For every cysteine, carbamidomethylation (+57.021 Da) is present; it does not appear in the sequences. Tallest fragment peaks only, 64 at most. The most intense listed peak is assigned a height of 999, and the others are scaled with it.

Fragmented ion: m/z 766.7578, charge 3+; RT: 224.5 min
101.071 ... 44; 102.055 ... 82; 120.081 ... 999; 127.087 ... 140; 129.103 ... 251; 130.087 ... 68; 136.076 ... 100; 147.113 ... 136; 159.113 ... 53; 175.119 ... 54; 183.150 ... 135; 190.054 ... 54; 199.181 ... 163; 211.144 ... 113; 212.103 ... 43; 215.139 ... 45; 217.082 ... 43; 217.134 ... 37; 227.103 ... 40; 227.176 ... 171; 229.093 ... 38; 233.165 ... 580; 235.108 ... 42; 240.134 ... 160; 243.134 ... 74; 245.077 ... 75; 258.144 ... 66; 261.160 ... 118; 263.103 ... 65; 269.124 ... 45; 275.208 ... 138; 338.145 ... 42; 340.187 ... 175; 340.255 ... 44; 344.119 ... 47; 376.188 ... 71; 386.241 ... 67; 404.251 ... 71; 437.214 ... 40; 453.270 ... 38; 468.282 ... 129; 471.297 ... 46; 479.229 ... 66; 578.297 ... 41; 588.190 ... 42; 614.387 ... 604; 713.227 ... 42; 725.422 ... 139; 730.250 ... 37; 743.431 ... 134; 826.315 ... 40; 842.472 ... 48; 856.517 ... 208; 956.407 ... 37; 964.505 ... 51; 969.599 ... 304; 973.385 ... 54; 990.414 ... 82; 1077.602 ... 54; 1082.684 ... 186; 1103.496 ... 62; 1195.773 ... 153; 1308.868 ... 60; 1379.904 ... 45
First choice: LFDENNDAAILILLEPIEKK
Match probability: 99%
Could also be: none
PTMs: none; Formula: C105H172N24O33; Calculated mass: 2297.2519 Da; Bond coverage: 12 of 19; Protein: Toll-like receptor 2 (TLR2, O60603); Protein positions: 724-743; Taxon: Homo sapiens; Observed mass: 2297.252 Da; Order not fixed by the main ion series: L1-F2, E4-A9, P16-I17
Assigned peaks:
101.071 ... 44 <?>; 102.055 ... 82 <immonium E>; 120.081 ... 999 <immonium F>; 127.087 ... 140 <?>; 129.103 ... 251 <y1-H2O>; 130.087 ... 68 <y1-NH3>; 136.076 ... 100 <?>; 147.113 ... 136 <y1>; 159.113 ... 53 <?>; 175.119 ... 54 <?>; 183.150 ... 135 <int(PI-CO)>; 190.054 ... 54 <?>; 199.181 ... 163 <int(IL-CO)>; 211.144 ... 113 <int(PI)>; 212.103 ... 43 <?>; 215.139 ... 45 <int(LE-CO)>; 217.082 ... 43 <int(DE-CO)>; 217.134 ... 37 <?>; 227.103 ... 40 <int(EP)>; 227.176 ... 171 <int(IL)>; 229.093 ... 38 <int(NN)>; 233.165 ... 580 <a2>; 235.108 ... 42 <int(FD-CO)>; 240.134 ... 160 <int(EK-H2O)>; 243.134 ... 74 <int(LE)>; 245.077 ... 75 <int(DE)>; 258.144 ... 66 <int(EK)>; 261.160 ... 118 <b2>; 263.103 ... 65 <int(FD)>; 269.124 ... 45 <?>; 275.208 ... 138 <y2>; 338.145 ... 42 <?>; 340.187 ... 175 <int(LEP)>; 340.255 ... 44 <?>; 344.119 ... 47 <int(NND)>; 376.188 ... 71 <b3>; 386.241 ... 67 <y3-H2O>; 404.251 ... 71 <y3>; 437.214 ... 40 <?>; 453.270 ... 38 <int(LLEP)>; 468.282 ... 129 <int(PIEK)>; 471.297 ... 46 <?>; 479.229 ... 66 <?>; 578.297 ... 41 <?>; 588.190 ... 42 <?>; 614.387 ... 604 <y5>; 713.227 ... 42 <?>; 725.422 ... 139 <y6-H2O>; 730.250 ... 37 <?>; 743.431 ... 134 <y6>; 826.315 ... 40 <?>; 842.472 ... 48 <?>; 856.517 ... 208 <y7>; 956.407 ... 37 <?>; 964.505 ... 51 <?>; 969.599 ... 304 <y8>; 973.385 ... 54 <b9-NH3>; 990.414 ... 82 <b9>; 1077.602 ... 54 <?>; 1082.684 ... 186 <y9>; 1103.496 ... 62 <b10>; 1195.773 ... 153 <y10>; 1308.868 ... 60 <?>; 1379.904 ... 45 <?>

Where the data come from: Origin (species): Homo sapiens. Sample conditions: material: peripheral blood mononuclear cells; treatment: inflammatory stimulation; extract: cytoplasmic protein fraction; method: Q Exactive, shotgun LC-MS/MS. The protein sample was treated with trypsin for digestion. These are HCD spectra.